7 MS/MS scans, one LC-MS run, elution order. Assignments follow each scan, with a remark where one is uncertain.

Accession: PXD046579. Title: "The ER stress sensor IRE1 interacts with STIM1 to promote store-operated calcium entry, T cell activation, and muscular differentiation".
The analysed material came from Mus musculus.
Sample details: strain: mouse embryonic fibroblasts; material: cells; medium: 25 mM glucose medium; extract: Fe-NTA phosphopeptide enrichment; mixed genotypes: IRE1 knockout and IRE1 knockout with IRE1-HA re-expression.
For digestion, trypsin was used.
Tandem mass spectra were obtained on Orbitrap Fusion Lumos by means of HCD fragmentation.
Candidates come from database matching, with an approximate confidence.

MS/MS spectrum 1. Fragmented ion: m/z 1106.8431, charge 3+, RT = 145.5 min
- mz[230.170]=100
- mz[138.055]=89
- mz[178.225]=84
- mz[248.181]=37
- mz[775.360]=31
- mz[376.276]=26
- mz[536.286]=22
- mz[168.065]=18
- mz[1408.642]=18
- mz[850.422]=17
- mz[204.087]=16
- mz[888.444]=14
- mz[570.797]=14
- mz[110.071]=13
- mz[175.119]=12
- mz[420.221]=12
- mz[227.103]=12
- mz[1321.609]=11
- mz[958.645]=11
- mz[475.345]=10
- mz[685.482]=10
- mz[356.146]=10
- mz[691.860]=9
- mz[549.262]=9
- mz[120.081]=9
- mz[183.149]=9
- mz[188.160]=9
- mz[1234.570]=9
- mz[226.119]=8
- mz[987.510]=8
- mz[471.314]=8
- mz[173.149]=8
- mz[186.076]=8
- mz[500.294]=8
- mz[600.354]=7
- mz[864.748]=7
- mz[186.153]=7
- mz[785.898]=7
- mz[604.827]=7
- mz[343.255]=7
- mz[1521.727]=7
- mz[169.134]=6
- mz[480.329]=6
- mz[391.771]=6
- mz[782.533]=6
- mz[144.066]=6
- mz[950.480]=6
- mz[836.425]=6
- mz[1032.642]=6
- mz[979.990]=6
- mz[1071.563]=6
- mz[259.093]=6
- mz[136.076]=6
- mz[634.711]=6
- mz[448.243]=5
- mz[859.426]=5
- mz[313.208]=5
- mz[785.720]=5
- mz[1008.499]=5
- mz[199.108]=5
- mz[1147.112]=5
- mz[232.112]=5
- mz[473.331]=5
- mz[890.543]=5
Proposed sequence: [TMT6plex]-LQEAREDS[Phospho]LESTEISSSC[Carbamidomethyl]VLPEETSGR
Confidence: 99%
Alternative assignments: none
Precursor error: -3.0 ppm | Intensity explained: 40% | Cleavages seen: 14 of 26
Peaks accounted for: 175.12: y1+ | 230.17: tag ion | 343.26: b1+ | 356.15: int. PEE | 420.22: y4+ | 471.31: b2+ | 536.29: b7++ | 549.26: y5+ | 570.80: b8-H3PO4++ | 600.35: b3+ | 691.86: b10-H3PO4++ | 775.36: y7+ | 785.90: b12-H3PO4++ | 850.42: b13-H3PO4++ | 888.44: y8+ | 950.48: b15-H3PO4++ | 987.51: y9+ | 1071.56: b7+ | 1234.57: y11+ | 1321.61: y12+ | 1408.64: y13+ | 1521.73: y14+

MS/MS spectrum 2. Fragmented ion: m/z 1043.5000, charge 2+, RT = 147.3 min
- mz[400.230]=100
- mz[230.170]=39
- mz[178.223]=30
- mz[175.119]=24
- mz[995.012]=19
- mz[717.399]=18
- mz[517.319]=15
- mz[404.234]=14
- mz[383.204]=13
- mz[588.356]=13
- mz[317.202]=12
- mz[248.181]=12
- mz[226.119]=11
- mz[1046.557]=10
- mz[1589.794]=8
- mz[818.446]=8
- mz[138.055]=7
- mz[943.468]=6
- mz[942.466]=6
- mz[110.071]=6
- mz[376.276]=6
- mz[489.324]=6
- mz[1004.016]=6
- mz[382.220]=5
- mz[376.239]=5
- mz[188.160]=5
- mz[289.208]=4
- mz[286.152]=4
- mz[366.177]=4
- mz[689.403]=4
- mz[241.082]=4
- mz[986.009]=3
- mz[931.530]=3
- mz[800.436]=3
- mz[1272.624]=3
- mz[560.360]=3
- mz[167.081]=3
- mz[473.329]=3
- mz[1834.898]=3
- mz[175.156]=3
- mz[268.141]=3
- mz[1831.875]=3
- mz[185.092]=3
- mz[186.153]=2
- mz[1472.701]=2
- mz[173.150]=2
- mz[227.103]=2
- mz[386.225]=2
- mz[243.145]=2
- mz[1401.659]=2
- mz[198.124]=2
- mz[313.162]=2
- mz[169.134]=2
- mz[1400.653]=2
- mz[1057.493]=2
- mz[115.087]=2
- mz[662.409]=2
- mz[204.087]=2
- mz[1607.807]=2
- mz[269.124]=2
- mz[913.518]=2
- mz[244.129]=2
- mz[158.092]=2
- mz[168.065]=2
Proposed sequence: [TMT6plex]-SSLAETLDS[Phospho]TGSLDPQR
Confidence: 45%
Alternative assignments: [TMT6plex]-SSLAETLDSTGS[Phospho]LDPQR (35%); [TMT6plex]-SSLAETLDST[Phospho]GSLDPQR (20%)
The peaks do not settle the modification site.
Peaks accounted for, taking the likeliest candidate: 158.09: y1-NH3+ | 175.12: y1+ | 198.12: int. PQ-CO | 226.12: int. PQ | 230.17: tag ion | 286.15: y2-NH3+ | 289.21: a1+ | 317.20: b1+ | 376.24: a2+ | 382.22: y3-H2O+ | 383.20: y3-NH3+ | 386.23: b2-H2O+ | 400.23: y3+ | 404.23: b2+ | 489.32: a3+ | 517.32: b3+ | 560.36: a4+ | 588.36: b4+ | 689.40: a5+ | 717.40: b5+ | 800.44: b6-H2O+ | 818.45: b6+ | 913.52: b7-H2O+ | 931.53: b7+ | 942.47: y9-H3PO4+ | 943.47: y9-H3PO4+ 13C | 1046.56: b8+ | 1057.49: y10-H3PO4+ | 1400.65: y13-H3PO4+ | 1401.66: y13-H3PO4+ 13C

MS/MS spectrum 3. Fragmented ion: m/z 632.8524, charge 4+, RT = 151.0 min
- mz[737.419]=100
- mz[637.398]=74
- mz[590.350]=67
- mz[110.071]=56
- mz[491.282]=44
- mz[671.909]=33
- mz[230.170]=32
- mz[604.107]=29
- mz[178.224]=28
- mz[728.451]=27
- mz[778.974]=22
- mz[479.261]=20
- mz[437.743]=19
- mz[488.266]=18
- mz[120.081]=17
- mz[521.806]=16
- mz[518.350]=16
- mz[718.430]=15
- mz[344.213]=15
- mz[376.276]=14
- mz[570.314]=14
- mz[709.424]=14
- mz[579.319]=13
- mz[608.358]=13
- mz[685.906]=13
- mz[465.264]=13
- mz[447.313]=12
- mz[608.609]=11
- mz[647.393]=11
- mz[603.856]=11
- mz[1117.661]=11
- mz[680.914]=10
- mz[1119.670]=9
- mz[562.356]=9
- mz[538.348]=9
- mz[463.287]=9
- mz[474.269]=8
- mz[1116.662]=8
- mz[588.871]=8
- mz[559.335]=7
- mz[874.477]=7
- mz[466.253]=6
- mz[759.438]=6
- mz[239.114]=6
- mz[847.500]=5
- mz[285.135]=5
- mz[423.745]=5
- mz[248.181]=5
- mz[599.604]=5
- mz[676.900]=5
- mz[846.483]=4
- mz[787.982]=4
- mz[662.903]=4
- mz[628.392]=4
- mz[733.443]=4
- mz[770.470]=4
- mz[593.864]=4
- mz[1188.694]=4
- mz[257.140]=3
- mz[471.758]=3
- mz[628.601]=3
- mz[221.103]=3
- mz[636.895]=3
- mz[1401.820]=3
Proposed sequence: [TMT6plex]-NFVFHTLS[Phospho]PTK[TMT6plex]AEAAK[TMT6plex]
Confidence: 95%
Alternative assignments: none
Precursor error: -0.1 ppm | Intensity explained: 75% | Cleavages seen: 14 of 15
Peaks accounted for: 110.07: imm H | 120.08: imm F | 221.10: int. HT-H2O | 230.17: tag ion | 239.11: int. HT | 257.14: int. FH-CO | 285.14: int. FH | 344.21: b1+ | 376.28: y1+ | 437.74: b5++ | 447.31: y2+ | 463.29: a2+ | 479.26: b6-H2O++ | 488.27: b6++ | 491.28: b2+ | 518.35: y3+ | 538.35: y6++ | 562.36: a3+ | 579.32: b8-H3PO4++ | 588.87: y7++ | 590.35: b3+ | 608.36: precursor-H3PO4++++ | 608.61: precursor-H3PO4++++ 13C | 628.39: y8-H2O++ | 628.60: precursor-NH3++++ | 637.40: y8++ | 647.39: y4+ | 671.91: y9-H3PO4++ | 709.42: a4+ | 718.43: y5+ | 728.45: y10-H3PO4++ | 737.42: b4+ | 778.97: y11-H3PO4++ | 846.48: a5+ | 847.50: y12-H3PO4++ | 874.48: b5+

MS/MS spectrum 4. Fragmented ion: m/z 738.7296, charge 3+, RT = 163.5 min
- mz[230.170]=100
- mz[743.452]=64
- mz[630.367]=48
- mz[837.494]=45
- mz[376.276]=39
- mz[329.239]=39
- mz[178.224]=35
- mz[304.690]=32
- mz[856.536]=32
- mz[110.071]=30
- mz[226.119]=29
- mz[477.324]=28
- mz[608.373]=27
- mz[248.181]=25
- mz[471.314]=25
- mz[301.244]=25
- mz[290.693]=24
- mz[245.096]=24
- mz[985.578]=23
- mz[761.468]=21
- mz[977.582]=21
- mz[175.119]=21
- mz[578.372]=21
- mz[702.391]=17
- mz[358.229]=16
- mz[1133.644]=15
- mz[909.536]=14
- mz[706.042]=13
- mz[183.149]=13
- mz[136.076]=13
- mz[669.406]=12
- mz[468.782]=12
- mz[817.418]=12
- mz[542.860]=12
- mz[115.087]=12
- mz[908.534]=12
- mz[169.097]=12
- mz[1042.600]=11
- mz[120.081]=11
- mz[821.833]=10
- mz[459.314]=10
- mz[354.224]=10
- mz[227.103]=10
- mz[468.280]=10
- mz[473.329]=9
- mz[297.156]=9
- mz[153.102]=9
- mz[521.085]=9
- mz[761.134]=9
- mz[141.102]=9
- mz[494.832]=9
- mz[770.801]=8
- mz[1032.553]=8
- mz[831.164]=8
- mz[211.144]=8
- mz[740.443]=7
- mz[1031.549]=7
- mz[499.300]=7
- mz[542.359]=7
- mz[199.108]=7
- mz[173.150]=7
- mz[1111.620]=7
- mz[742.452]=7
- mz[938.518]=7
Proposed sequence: [TMT6plex]-ATLDLIEGSM[Oxidation]TVC[Carbamidomethyl]TTK[TMT6plex]
Confidence: 99%
Alternative assignments: none
Precursor error: -0.9 ppm | Intensity explained: 33% | Cleavages seen: 9 of 15
Peaks accounted for: 230.17: tag ion | 376.28: y1+ | 459.31: y2-H2O+ | 477.32: y2+ | 578.37: y3+ | 630.37: b4+ | 743.45: b5+ | 856.54: b6+ | 938.52: y6+ | 985.58: b7+ | 1042.60: b8+ | 1111.62: b9-H2O+
Looks chimeric with: [TMT6plex]-QIHVIDMDTIDVSNLNR (3+, m/z 738.06): 175.12: y1+ | 471.31: b2+ | 608.37: b3+ | 702.39: y6+ | 817.42: y7+ | 1031.55: y9+

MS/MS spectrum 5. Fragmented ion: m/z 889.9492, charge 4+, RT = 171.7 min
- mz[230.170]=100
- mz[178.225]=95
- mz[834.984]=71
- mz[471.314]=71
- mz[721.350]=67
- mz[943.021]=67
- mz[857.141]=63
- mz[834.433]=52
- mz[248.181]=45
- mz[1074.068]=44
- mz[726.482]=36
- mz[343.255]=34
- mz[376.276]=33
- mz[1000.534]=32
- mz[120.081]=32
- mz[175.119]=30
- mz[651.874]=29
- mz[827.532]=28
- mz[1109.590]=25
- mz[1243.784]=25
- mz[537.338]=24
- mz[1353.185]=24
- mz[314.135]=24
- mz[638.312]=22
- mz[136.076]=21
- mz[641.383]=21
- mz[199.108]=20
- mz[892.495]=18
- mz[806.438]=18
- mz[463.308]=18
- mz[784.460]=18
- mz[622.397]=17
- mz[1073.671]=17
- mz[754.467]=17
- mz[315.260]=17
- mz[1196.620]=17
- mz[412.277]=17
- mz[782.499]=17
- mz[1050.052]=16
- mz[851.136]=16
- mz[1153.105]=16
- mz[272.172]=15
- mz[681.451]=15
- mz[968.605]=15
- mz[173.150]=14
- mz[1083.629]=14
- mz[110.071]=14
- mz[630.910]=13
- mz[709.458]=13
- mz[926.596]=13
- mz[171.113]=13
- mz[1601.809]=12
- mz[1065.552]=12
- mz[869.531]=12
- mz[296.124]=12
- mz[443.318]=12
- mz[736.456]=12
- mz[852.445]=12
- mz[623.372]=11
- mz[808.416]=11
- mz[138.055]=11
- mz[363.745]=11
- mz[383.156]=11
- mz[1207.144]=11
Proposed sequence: [TMT6plex]-S[Phospho]LQTLPTDSSAFDTDTFC[Carbamidomethyl]PPRPK[TMT6plex]PLAR
Confidence: 99%
Alternative assignments: none
Precursor error: -4.5 ppm | Intensity explained: 50% | Cleavages seen: 13 of 26
Peaks accounted for: 120.08: imm F | 171.11: int. PT-CO | 175.12: y1+ | 199.11: int. PT | 230.17: tag ion | 296.12: int. PTD-H2O | 314.14: int. PTD | 412.28: b2-H3PO4+ | 622.40: y9-NH3++ | 630.91: y9++ | 638.31: b3+ | 641.38: b4-H3PO4+ | 721.35: b4-H2O+ | 754.47: b5-H3PO4+ | 784.46: y11++ | 834.43: b5-H2O+ | 834.98: y12++ | 852.45: b5+ | 892.50: y13++ | 943.02: y14++ | 1000.53: y15++ | 1065.55: y16-NH3++ | 1074.07: y16++ | 1109.59: y17++ | 1153.11: y18++ | 1196.62: y19++ | 1243.78: y9-NH3+ | 1353.19: y22++

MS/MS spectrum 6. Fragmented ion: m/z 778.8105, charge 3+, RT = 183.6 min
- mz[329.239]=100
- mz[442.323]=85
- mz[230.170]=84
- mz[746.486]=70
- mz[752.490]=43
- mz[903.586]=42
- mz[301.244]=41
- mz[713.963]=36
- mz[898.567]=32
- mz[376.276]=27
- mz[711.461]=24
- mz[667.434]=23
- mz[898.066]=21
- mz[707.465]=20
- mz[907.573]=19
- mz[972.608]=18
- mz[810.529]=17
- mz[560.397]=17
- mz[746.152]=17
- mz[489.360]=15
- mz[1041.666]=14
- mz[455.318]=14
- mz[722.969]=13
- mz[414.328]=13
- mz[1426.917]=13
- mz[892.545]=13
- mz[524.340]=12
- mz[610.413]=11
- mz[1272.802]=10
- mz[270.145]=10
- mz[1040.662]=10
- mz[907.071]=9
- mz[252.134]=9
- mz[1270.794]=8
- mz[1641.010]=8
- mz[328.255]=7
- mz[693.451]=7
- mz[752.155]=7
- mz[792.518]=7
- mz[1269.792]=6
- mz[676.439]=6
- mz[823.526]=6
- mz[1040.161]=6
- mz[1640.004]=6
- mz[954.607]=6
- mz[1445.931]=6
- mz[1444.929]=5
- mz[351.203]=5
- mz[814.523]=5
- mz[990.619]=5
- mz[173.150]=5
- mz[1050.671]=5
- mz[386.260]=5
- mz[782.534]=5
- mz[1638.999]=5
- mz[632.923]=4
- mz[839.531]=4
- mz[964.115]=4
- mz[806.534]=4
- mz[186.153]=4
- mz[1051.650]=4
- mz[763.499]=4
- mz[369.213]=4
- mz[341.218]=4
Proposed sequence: [TMT6plex]-VIPATVPK[TMT6plex]S[Phospho]PVFALK[TMT6plex]
Confidence: 99%
Alternative assignments: none
Precursor error: +0.0 ppm | Intensity explained: 69% | Cleavages seen: 12 of 14
Peaks accounted for: 230.17: tag ion | 252.13: int. PAT-H2O | 270.15: int. PAT | 301.24: a1+ | 329.24: b1+ | 369.21: int. PATV | 376.28: y1+ | 414.33: a2+ | 442.32: b2+ | 455.32: int. PK[TMT6plex] | 489.36: y2+ | 560.40: y3+ | 610.41: b4+ | 632.92: b8++ | 667.43: b9-H3PO4++ | 693.45: b5-H2O+ | 707.47: y4+ | 711.46: b5+ | 713.96: y9-H3PO4++ | 746.15: precursor-H3PO4+++ | 763.50: y10-H3PO4++ | 782.53: a6+ | 792.52: b6-H2O+ | 806.53: y5+ | 810.53: b6+ | 823.53: int. PATVPK[TMT6plex] | 898.07: y13-H3PO4++ | 898.57: y13-H3PO4++ 13C | 903.59: y6+ | 954.61: y14-H3PO4++ | 972.61: y7-H3PO4+ | 1426.92: y9-H3PO4+

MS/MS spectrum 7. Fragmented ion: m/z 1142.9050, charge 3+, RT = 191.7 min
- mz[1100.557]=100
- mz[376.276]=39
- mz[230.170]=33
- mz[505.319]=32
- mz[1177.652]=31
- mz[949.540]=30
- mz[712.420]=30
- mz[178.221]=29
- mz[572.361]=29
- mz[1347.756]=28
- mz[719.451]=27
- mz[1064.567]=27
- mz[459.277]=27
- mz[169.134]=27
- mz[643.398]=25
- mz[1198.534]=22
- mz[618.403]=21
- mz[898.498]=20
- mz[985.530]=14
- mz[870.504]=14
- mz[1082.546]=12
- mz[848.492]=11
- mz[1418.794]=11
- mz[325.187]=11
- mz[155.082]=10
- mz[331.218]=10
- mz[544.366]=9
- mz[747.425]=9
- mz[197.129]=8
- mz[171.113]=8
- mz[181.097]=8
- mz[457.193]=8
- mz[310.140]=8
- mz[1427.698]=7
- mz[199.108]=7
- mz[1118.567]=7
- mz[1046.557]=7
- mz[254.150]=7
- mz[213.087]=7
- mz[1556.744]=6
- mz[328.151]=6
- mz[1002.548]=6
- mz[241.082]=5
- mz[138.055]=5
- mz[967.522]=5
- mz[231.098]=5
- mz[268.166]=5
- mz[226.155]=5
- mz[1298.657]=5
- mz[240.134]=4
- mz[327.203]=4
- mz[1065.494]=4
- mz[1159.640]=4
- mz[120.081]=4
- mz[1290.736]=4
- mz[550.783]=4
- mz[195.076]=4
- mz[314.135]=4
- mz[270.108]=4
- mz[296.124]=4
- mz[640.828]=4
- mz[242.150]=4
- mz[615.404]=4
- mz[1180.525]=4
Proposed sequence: [TMT6plex]-TQLAS[Phospho]WSDPTEETGPVAGILDTETLEK[TMT6plex]
Confidence: 95%
Alternative assignments: none
Precursor error: +1.0 ppm | Intensity explained: 86% | Cleavages seen: 16 of 26
Peaks accounted for: 155.08: int. GP | 169.13: int. PV-CO | 171.11: int. VA | 181.10: int. PT-H2O | 197.13: int. PV | 199.11: int. PT | 213.09: int. DP | 230.17: tag ion | 231.10: int. TE | 242.15: int. QL | 254.15: int. GPV | 268.17: int. PVA | 296.12: int. DPT-H2O | 310.14: int. PTE-H2O | 314.14: int. DPT | 325.19: int. GPVA | 328.15: int. PTE | 331.22: b1+ | 376.28: y1+ | 457.19: int. PTEE | 459.28: b2+ | 505.32: y2+ | 544.37: a3+ | 572.36: b3+ | 615.40: a4+ | 618.40: y3+ | 643.40: b4+ | 712.42: b5-H3PO4+ | 719.45: y4+ | 848.49: y5+ | 898.50: b6-H3PO4+ | 949.54: y6+ | 985.53: b7-H3PO4+ | 1046.56: y7-H2O+ | 1064.57: y7+ | 1065.49: b7-H2O+ | 1100.56: b8-H3PO4+ | 1159.64: y8-H2O+ | 1177.65: y8+ | 1180.53: b8-H2O+ | 1198.53: b8+ | 1290.74: y9+ | 1298.66: b10-H3PO4+ | 1347.76: y10+ | 1418.79: y11+ | 1427.70: b11-H3PO4+ | 1556.74: b12-H3PO4+